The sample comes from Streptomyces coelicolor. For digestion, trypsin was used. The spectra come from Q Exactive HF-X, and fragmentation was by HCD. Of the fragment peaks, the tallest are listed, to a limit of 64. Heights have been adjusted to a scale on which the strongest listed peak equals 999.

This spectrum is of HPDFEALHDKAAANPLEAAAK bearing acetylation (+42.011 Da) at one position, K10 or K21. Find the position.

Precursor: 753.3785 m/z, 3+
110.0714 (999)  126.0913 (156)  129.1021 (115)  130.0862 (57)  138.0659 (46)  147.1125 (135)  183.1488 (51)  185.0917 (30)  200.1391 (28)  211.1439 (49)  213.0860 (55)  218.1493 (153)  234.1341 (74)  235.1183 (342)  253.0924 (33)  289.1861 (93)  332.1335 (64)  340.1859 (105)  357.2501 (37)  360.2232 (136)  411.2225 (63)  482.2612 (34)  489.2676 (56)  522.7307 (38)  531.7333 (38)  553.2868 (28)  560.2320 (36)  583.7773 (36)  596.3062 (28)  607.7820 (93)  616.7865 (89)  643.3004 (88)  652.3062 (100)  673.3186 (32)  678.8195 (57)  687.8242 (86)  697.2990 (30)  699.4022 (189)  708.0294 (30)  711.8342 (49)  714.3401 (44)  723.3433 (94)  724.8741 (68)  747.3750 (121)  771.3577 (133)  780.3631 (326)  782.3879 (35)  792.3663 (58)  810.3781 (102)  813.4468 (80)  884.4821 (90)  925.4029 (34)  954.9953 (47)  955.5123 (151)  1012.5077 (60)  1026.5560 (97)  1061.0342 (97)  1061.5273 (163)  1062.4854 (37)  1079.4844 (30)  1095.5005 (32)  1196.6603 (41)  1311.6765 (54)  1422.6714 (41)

The modification is placed on K10, which gives HPDFEALHDK[Acetyl]AAANPLEAAAK. y2 at 218.1493, y7 at 699.4022 and b14^2 at 780.3631 will fit K10 but will not fit K21.

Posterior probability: 99%
Identified fragments: 147.1125 [y1] | 218.1493 [y2] | 289.1861 [y3] | 360.2232 [y4] | 489.2676 [y5] | 699.4022 [y7] | 813.4468 [y8] | 884.4821 [y9] | 955.5123 [y10] | 1026.5560 [y11] | 1196.6603 [y12] | 1311.6765 [y13] | 724.8741 [y14^2] | 954.9953 [y18^2] | 1012.5077 [y19^2] | 1061.0342 [y20^2] | 235.1183 [b2] | 697.2990 [b6] | 810.3781 [b7] | 531.7333 [b9^2] | 616.7865 [b10^2] | 652.3062 [b11^2] | 687.8242 [b12^2] | 723.3433 [b13^2] | 780.3631 [b14^2] | 129.1021 [y1-H2O] | 130.0862 [y1-NH3] | 200.1391 [y2-H2O] | 332.1335 [b3-H2O] | 792.3663 [b7-H2O] | 522.7307 [b9-H2O^2] | 607.7820 [b10-H2O^2] | 643.3004 [b11-H2O^2] | 678.8195 [b12-H2O^2] | 714.3401 [b13-H2O^2] | 771.3577 [b14-H2O^2] | 747.3750 [p-H2O^3] | 183.1488 [int(PL-CO)] | 185.0917 [int(PD-CO)] | 211.1439 [int(PL)] | 213.0860 [int(PD)] | 253.0924 [int(HD)] | 340.1859 [int(PLE)] | 411.2225 [int(PLEA)] | 482.2612 [int(PLEAA)] | 560.2320 [int(PDFEA)] | 673.3186 [int(PDFEAL)] | 110.0714 [H immonium] | 126.0913 [K(ac)-NH3 immonium] | 1061.5273 [y20^2 M+1]